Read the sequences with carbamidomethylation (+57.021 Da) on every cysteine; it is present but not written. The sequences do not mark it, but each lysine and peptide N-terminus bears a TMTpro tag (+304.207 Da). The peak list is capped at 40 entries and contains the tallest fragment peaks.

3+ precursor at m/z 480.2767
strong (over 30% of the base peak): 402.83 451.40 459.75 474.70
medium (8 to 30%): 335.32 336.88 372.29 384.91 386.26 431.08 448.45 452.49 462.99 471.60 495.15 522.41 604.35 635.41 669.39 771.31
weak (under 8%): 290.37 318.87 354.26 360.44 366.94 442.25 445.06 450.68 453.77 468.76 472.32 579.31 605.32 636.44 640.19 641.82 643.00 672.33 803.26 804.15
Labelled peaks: 451.40 [y1], 579.31 [y2], 290.37 [y2++], 354.26 [y4++], 402.83 [y5++], 635.41 [b4], 366.94 [b5++], 431.08 [b7++], 495.15 [b8++], 452.49 [y1 isotope]
Rank 1: EGGSPAGQK
Match confidence: very strong, 99%
PTMs: only the fixed ones; Chemical formula: C49[13C]14H105N13[15N]4O20; Error: +0.7 ppm; Matched intensity: 26%; Bonds covered: 4 of 8; Source protein: Protein mono-ADP-ribosyltransferase PARP14 (PARP14, Q460N5); Residues: 783-791; Protein's organism: Homo sapiens; Observed mass: 1437.808 Da

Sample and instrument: The biological source of the sample is Homo sapiens. Experimental condition: material: cultured cells; health: pancreatic ductal adenocarcinoma (KRAS mutant); extract: total peptides (global proteome); multiplexed conditions: SCH772984 1 uM vs vehicle (DMSO), 1 h and 24 h; fraction: 15. The proteins underwent trypsin digestion. Acquisition: CID on Orbitrap Fusion Lumos. Low-resolution MS/MS; allow 0.5 m/z on fragment masses.